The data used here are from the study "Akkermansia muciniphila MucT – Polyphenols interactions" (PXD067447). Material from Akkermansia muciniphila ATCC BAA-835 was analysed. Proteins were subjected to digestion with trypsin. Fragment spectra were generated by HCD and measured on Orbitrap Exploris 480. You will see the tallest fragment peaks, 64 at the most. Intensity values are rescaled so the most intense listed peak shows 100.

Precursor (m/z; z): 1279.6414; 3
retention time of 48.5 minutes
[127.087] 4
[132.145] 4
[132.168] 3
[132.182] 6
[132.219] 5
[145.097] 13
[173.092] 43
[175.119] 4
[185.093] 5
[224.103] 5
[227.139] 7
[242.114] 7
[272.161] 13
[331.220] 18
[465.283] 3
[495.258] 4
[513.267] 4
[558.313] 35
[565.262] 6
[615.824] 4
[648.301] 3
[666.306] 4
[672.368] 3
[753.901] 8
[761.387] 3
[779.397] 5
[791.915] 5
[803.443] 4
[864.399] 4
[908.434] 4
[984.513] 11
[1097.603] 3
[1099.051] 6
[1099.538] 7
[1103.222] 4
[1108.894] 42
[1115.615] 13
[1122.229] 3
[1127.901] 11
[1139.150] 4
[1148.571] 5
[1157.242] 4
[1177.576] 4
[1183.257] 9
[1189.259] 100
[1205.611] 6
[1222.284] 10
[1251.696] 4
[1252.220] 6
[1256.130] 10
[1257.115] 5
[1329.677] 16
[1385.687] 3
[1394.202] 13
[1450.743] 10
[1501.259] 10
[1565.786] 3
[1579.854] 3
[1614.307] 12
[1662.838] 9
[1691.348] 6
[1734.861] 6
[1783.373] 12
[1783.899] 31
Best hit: TAVPSGPPETLEFTNVNDYAQVYLDGELVGTLDRR [almost certain, 99%]
Modified residues: none
Elemental formula: C169H262N44O58
Calculated monoisotopic mass: 3835.8905 Da
Error: +3.1 ppm
Cleavages seen: 24 of 34
Source protein: Beta-galactosidase (Amuc_0771, B2UQ71)
Location: 433-467
Species: Akkermansia muciniphila
Precursor neutral mass: 3835.902 Da
Order not fixed by the main ion series: T1-A2, N17-D18, Y19-Q21, G26-E27, L28-D33
Ion assignments: 1189.259 -> y32+++ | 173.092 -> b2 | 558.313 -> y10++ | 331.220 -> y2 | 1329.677 -> y23++ | 1394.202 -> y24++ | 272.161 -> b3 | 1115.615 -> y10 | 145.097 -> a2 | 1783.373 -> y32++ | 1614.307 -> y28++ | 984.513 -> y17++ | 1222.284 -> y33+++ | 1450.743 -> y25++ | 1501.259 -> y26++ | 1256.130 -> y22++ | 1662.838 -> y29++ | 753.901 -> y13++ | 242.114 -> internal PSG | 1205.611 -> y21++ | 565.262 -> internal PSGPPE | 1099.051 -> y19++ | 1734.861 -> y31++ | 1691.348 -> y30++ | 224.103 -> internal PSG-H2O | 1148.571 -> y20++ | 185.093 -> internal PS | 513.267 -> b6 | 495.258 -> b6-H2O | 803.443 -> y14++ | 175.119 -> y1 | 615.824 -> y11++ | 672.368 -> y12++ | 1565.786 -> y27++ | 1385.687 -> y24-NH3++ | 465.283 -> y8++ | 1097.603 -> y10-H2O